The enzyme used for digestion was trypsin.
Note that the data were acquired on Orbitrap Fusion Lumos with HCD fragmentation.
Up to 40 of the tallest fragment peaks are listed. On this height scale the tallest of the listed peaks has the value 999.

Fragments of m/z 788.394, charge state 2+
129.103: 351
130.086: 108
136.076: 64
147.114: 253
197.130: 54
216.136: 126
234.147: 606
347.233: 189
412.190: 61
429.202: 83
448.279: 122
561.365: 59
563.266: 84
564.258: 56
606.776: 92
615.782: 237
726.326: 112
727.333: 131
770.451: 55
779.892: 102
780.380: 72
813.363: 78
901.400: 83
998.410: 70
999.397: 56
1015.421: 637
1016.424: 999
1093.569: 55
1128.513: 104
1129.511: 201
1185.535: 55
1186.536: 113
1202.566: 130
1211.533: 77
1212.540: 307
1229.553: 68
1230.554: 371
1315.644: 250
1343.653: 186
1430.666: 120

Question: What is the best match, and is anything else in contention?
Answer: RDQYYSSDITLSK
Match confidence: 0.99
Could also be: n/a

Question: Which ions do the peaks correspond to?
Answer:
| m/z | ion |
|---|---|
| 147.11 | y1 |
| 234.15 | y2 |
| 347.23 | y3 |
| 448.28 | y4 |
| 561.37 | y5 |
| 563.27 | b4 |
| 726.33 | b5 |
| 813.36 | b6 |
| 1015.42 | b8 |
| 1128.51 | b9 |
| 1229.55 | b10 |
| 129.10 | y1-18 |
| 130.09 | y1-17 |
| 216.14 | y2-18 |
| 1211.53 | b10-18 |
| 136.08 | Y immonium |

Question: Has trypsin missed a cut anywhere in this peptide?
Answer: 1 missed, following R1.

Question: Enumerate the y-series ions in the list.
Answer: y1, y2, y3, y4 and y5.

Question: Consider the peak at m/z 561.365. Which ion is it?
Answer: mz=561.365; ion=y5; description=the last 5 residues (ITLSK), charge 1+

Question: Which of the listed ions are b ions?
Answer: b4, b5, b6, b8, b9 and b10.